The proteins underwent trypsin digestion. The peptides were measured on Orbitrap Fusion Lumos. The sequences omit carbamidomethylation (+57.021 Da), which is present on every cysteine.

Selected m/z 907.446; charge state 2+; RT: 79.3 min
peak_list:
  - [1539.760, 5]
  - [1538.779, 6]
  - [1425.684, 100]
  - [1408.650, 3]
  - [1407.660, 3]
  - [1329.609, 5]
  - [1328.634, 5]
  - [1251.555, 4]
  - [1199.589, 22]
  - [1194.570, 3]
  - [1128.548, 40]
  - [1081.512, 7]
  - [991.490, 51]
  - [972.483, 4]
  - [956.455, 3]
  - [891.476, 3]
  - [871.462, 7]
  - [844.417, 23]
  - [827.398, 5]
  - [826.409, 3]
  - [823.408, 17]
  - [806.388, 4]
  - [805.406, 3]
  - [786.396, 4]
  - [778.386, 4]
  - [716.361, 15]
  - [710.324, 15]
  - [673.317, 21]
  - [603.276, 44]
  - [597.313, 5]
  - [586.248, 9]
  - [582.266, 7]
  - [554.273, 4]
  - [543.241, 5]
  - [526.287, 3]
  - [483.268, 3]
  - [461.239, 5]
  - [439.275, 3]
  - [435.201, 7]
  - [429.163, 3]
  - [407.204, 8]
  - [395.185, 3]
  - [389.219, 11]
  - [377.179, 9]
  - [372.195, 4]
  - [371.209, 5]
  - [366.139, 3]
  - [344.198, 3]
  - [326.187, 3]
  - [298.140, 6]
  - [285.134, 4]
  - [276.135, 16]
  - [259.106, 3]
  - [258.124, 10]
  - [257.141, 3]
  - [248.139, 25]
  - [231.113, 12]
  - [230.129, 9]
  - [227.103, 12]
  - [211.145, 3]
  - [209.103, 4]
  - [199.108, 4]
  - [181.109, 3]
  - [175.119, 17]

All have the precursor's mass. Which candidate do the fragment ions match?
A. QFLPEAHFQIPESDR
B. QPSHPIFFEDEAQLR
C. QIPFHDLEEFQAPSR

A: QFLPEAHFQIPESDR. b and y ions matched in the spectrum: 14 for A, 1 for B and 2 for C.

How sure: 99%
Peak identities: 175.119 = y1, 181.109 = int(AH-CO), 199.108 = int(PE-CO), 209.103 = int(AH), 211.145 = int(LP), 227.103 = int(PE), 248.139 = a2, 257.141 = int(HF-CO), 258.124 = b2-H2O, 259.106 = b2-NH3, 276.135 = b2, 285.134 = int(HF), 298.140 = int(PEA), 371.209 = b3-H2O, 372.195 = b3-NH3, 377.179 = y3, 389.219 = b3, 429.163 = int(PESD), 435.201 = int(PEAH), 582.266 = int(PEAHF), 586.248 = y5-NH3, 597.313 = b5-H2O, 603.276 = y5, 710.324 = int(PEAHFQ), 716.361 = y6, 805.406 = b7-H2O, 806.388 = b7-NH3, 823.408 = b7, 826.409 = y7-H2O, 827.398 = y7-NH3, 844.417 = y7, 991.490 = y8, 1081.512 = b9-NH3, 1128.548 = y9, 1199.589 = y10, 1328.634 = y11, 1407.660 = y12-H2O, 1408.650 = y12-NH3, 1425.684 = y12, 1538.779 = y13